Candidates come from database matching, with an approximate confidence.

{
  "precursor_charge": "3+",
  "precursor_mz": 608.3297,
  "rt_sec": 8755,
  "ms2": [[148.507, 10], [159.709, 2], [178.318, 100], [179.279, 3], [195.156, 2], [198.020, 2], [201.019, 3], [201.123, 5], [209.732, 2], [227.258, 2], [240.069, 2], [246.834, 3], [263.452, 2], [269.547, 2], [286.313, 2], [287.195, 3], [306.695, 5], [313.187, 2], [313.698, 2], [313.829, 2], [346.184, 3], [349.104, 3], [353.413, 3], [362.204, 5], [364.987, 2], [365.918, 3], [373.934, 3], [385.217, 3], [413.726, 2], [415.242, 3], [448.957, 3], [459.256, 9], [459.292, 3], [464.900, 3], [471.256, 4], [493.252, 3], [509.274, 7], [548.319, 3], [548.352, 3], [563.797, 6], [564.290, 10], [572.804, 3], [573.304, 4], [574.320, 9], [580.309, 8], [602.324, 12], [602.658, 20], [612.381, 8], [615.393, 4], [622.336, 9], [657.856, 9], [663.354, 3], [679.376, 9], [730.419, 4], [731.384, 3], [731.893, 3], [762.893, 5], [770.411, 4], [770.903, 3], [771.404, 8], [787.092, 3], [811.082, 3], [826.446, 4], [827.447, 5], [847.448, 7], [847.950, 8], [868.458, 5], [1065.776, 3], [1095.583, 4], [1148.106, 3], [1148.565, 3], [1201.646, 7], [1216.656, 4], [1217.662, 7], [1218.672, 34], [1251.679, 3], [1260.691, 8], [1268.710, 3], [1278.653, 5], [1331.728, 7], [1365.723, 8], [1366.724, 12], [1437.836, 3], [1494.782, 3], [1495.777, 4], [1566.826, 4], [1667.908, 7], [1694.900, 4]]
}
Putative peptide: AQIEQVVQTFVAFSQK, probability 0.99
Mods: none
Molecular formula: C83H131N21O25
Theoretical neutral mass: 1821.9625 Da
Peak annotations: 362.204 is y3 +SQK | 509.274 is y4 +F | 580.309 is y5 +A | 679.376 is y6 +V | 826.446 is y7 +F | 413.726 is y7(2+) | 346.184 is z3 +SQK | 493.252 is z4 +F | 564.290 is z5 +A | 663.354 is z6 +V | 1365.723 is z12 | 1494.782 is z13 +E | 868.458 is z15(2+) +QI | 313.187 is b3 +AQI | 459.256 is c4 | 1260.691 is c11 | 1331.728 is c12 +A | 1495.777 is z13+H | 602.324 is prec-H2O(3+) | 602.658 is prec-NH3(3+) | 1366.724 is z12 13C

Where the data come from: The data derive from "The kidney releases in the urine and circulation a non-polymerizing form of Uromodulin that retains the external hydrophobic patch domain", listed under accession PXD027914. Sample conditions: organism: Homo sapiens; method: Orbitrap Fusion Lumos, trypsin digest, EThcD. The digest was prepared with trypsin. For these spectra the fragmentation method was EThcD.